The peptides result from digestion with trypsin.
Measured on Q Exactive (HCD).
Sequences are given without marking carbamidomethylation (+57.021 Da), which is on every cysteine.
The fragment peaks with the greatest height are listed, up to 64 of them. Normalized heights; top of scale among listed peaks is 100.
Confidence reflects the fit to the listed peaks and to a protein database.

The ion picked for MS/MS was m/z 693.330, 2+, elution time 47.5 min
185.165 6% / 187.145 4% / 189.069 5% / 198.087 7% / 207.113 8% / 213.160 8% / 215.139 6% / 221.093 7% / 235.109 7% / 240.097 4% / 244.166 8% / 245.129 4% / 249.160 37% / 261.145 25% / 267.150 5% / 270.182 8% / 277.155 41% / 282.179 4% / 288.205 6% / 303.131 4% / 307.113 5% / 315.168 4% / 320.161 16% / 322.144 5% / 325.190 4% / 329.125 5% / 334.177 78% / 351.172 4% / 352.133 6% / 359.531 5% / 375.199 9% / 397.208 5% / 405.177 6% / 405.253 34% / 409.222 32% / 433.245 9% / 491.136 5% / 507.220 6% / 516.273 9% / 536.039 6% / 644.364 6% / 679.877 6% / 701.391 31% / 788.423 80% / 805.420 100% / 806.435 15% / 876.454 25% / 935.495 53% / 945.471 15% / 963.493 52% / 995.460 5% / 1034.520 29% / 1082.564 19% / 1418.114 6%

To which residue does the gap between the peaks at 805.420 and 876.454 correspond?
Peak-to-peak difference 71.034; matches alanine (A), residue mass 71.037.

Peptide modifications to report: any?
None to report.

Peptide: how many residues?
Residue count: 13.

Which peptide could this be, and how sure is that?
GMYASAPALDFSR
Certainty: 99%

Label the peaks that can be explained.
[(805.42, "y7"), (963.49, "y9"), (409.22, "y3"), (1034.52, "y10"), (876.45, "y8"), (945.47, "y9-H2O"), (352.13, "b3"), (507.22, "y4-NH3"), (397.21, "int. PALD"), (189.07, "b2"), (245.13, "y2-NH3"), (282.18, "int. PAL")]

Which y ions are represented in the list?
y3, y7, y8, y9 and y10.

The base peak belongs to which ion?
At m/z 805.420: y7, corresponding to the last 7 residues (PALDFSR), charge 1+.